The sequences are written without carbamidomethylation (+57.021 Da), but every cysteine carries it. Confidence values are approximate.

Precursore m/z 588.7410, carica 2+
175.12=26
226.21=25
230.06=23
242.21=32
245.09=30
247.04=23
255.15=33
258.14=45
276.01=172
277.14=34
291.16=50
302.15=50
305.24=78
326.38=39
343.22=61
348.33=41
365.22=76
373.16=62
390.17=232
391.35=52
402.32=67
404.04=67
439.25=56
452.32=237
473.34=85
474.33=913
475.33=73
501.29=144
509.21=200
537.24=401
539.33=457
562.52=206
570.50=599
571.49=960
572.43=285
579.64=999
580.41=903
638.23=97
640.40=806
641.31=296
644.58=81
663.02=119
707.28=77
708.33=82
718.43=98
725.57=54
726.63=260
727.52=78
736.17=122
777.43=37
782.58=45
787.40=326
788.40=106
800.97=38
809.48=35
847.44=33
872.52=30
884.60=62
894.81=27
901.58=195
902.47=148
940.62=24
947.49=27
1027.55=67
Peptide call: CDNFTSSW(+3.99)R
Estimated confidence: 0.90
Not ruled out: -
Modifications: oxidation to kynurenine on W8; Formula: C48H69N15O18S; Calculated mass: 1175.4666 Da; Precursor error: +0.7 ppm; Share of listed intensity explained: 44%; Bonds covered: 7 of 8; From protein: Plectin (PLEC, Q15149); Organism: Homo sapiens; Observed mass: 1175.467 Da; Residues whose order the peaks leave open: C1-D2
Peak identities: 175.12 -> y1, 258.14 -> b2-H2O, 276.01 -> b2, 365.22 -> y2, 373.16 -> b3-NH3, 390.17 -> b3, 391.35 -> b3 isotope, 452.32 -> y3, 509.21 -> a4 or y8²⁺, 537.24 -> b4, 539.33 -> y4, 579.64 -> parent-H2O²⁺, 638.23 -> b5, 640.40 -> y5, 641.31 -> y5 isotope, 707.28 -> b6-H2O, 708.33 -> b6-NH3, 787.40 -> y6, 788.40 -> y6 isotope, 901.58 -> y7

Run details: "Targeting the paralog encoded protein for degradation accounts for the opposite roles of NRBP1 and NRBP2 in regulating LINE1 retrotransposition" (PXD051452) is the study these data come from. Source species: Homo sapiens. CHAPS lysis, anti-NRBP1/2 or IgG immunoprecipitation on Protein G Dynabeads, 4–12% Bis-Tris gel, in-gel trypsin digestion; nanoLC C18 on LTQ Orbitrap XL (TOP5) or Orbitrap Elite (TOP25), data-dependent acquisition. The sample: strain: MCF-7; material: cells; extract: immunoprecipitate, in-gel trypsin digest. The peptides come from proteins digested with trypsin. MS2 resolution: low (0.5 m/z tolerance).